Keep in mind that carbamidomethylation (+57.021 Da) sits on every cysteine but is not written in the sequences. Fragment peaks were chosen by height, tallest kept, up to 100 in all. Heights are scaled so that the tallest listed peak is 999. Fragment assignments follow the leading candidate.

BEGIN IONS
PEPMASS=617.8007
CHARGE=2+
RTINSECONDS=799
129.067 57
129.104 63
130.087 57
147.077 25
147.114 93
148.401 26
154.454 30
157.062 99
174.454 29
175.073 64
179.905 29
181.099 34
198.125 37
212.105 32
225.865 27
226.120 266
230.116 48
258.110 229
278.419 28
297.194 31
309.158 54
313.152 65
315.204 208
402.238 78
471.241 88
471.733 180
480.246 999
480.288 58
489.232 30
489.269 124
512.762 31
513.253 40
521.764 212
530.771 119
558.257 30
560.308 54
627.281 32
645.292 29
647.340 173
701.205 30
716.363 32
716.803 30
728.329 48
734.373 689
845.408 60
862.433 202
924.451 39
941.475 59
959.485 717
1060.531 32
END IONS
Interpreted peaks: y1 +K 147.114, y3 +PA 315.204, y4 +S 402.238, y5 +S 489.269, y6 +A 560.308, y7 +S 647.340, y8 +S 734.373, y9 +Q 862.433, y10 +P 959.485, y10^2 480.246, y11 +T 1060.531, y11^2 530.771, b2 +SS 175.073, y1-H2O 129.104, y1-NH3 130.087, y3-H2O 297.194, y8-H2O 716.363, y9-NH3 845.408, y10-H2O 941.475, y10-H2O^2 471.241, y10-NH3^2 471.733, y11-H2O^2 521.764, b2-H2O 157.062, b3-H2O 258.110, b8-H2O 728.329, a2 147.077, int PQ-CO 198.125, int PQ 226.120, int PQS 313.152, int PQSSAS 558.257
Peptide call: SSTPQSSASSPAK [99%]
Modifications: none | Precursor error: +2.5 ppm | Backbone bonds with an ion: 10 of 12 | From protein: Ankyrin repeat domain-containing protein 17 isoform X1 (LOC113496677, A0A7E5VUF2) | Residues: 24-36 | Organism: Trichoplusia ni | Order taken from the database: P11-A12

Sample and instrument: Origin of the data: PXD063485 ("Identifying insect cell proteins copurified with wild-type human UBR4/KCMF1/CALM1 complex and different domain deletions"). Sample origin: Trichoplusia ni. Recorded for this sample: strain: High Five cells; material: purified recombinant human UBR4/KCMF1/CALM1 complex with copurified insect proteins; extract: HisTrap affinity and size-exclusion purification. The digesting enzyme was trypsin. Instrument used: Orbitrap Exploris 480. Fragmentation used: HCD.